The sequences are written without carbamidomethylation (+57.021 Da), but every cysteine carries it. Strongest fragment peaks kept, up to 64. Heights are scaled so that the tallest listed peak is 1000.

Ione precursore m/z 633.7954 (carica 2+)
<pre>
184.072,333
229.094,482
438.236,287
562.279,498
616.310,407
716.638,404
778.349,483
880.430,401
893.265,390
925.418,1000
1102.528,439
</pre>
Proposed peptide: NNLFTDVACGR (confidence 0.90)
Formula: C52H83N17O18S
Monoisotopic mass: 1265.5823 Da
Matched intensity: 48%
Bonds covered: 4 of 10
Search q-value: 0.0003
Observed mass: 1265.576 Da
Fragment matches: 229.094 (b2), 562.279 (y5), 778.349 (y7), 925.418 (y8)

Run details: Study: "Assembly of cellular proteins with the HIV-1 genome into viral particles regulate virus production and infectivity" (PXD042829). Sample: Homo sapiens. The sample: strain: Jurkat Flp-In T-REx; material: GFP-trap immunoprecipitate from cell lysate. The sample was digested using trypsin. Data were collected on Q Exactive. Fragments with a clear isotope pattern were recalculated as singly charged ions.